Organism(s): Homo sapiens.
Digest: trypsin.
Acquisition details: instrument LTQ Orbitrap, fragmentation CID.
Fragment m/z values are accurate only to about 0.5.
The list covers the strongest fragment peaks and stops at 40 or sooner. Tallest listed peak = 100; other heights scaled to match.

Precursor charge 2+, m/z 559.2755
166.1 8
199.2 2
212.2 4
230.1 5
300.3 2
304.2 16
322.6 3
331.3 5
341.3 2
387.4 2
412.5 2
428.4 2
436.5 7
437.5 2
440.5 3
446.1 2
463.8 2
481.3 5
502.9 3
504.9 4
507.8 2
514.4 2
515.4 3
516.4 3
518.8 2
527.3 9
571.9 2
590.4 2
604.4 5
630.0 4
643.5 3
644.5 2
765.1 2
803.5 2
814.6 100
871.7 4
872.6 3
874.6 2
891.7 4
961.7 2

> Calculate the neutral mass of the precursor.
From (m/z − 1.00728) × 2 we get 1116.536 Da.

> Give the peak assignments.
y3 +PSK at 331.3, y5 +C(cam)L at 604.4, y7 +PI at 814.6, y8^2 +M(ox) at 481.3, b2 +(cam)-VM(ox) at 304.2, b4 +PI at 514.4

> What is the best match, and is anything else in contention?
(cam)-VM(ox)PIC(cam)LPSK
Probability correct: 90%

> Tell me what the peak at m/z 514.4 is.
m/z 514.4 is due to b4, that is, the first 4 residues (VMPI), charge 1+.